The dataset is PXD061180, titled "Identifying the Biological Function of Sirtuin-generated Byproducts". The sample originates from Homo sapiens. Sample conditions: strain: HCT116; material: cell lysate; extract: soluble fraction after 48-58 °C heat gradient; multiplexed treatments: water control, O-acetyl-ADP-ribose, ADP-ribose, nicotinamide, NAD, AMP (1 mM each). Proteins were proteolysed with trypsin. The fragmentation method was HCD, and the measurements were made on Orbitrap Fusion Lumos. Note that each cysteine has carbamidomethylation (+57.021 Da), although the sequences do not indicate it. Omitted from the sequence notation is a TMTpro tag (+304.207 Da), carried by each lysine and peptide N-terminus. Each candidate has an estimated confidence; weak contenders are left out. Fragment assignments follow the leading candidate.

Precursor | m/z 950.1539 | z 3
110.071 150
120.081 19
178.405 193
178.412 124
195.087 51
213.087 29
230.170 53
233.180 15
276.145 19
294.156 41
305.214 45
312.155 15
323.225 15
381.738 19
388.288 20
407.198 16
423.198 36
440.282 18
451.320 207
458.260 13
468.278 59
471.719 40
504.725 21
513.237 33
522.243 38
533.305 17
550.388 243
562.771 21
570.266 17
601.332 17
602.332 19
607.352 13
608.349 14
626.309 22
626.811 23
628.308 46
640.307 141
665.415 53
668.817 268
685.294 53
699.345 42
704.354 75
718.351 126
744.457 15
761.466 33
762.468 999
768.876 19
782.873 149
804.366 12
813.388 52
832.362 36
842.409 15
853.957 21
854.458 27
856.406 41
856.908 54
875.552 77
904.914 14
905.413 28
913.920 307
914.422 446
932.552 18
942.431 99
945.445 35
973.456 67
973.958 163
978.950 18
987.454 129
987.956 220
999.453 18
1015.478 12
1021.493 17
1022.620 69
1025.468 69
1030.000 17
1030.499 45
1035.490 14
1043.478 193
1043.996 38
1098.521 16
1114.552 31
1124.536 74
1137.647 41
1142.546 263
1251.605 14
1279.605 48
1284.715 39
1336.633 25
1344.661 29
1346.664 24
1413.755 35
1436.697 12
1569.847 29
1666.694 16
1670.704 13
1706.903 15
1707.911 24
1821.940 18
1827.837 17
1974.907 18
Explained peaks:
110.071 imm(H)
120.081 imm(F)
195.087 internal-HG
213.087 internal-PD
294.156 internal-VHG
305.214 whole tag
312.155 internal-PDV
381.738 y4²⁺
423.198 internal-HGVE
440.282 a1
451.320 y1
468.278 b1
550.388 y2
628.308 b2
640.307 b8²⁺
665.415 y3
668.817 b9²⁺
699.345 b3
718.351 b10²⁺
744.457 y4-H2O
762.468 y4
782.873 b11²⁺
813.388 b4
853.957 y12²⁺
854.458 y12²⁺ isotope
856.406 b12²⁺
856.908 b12²⁺ isotope
875.552 y5
904.914 b13-H2O²⁺
905.413 b13-NH3²⁺
913.920 b13²⁺
914.422 b13²⁺ isotope
942.431 b5
978.950 b14-NH3²⁺
987.454 b14²⁺
987.956 b14²⁺ isotope
1015.478 a6
1022.620 y6
1025.468 b6-H2O
1035.490 b15-NH3²⁺
1043.478 b6
1043.996 b15²⁺
1114.552 a7
1124.536 b7-H2O
1137.647 y7
1142.546 b7
1251.605 a8
1279.605 b8
1284.715 y8
1336.633 b9
1413.755 y9
1569.847 y11
1706.903 y12
1707.911 y12 isotope
Best match: YCANETVHGVEFDFIPDVK [99%]
PTMs: only the fixed ones; Elemental formula: C117[13C]14H196N26[15N]4O38S; Monoisotopic mass: 2847.4399 Da; Error: +0.0 ppm; Matched intensity: 77%; Cleavages seen: 18 of 18; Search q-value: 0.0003; Source protein: Phosphoserine aminotransferase (PSAT1, Q9Y617); Organism: Homo sapiens; Neutral mass: 2847.440 Da; Peptide ends: one end was not made by the enzyme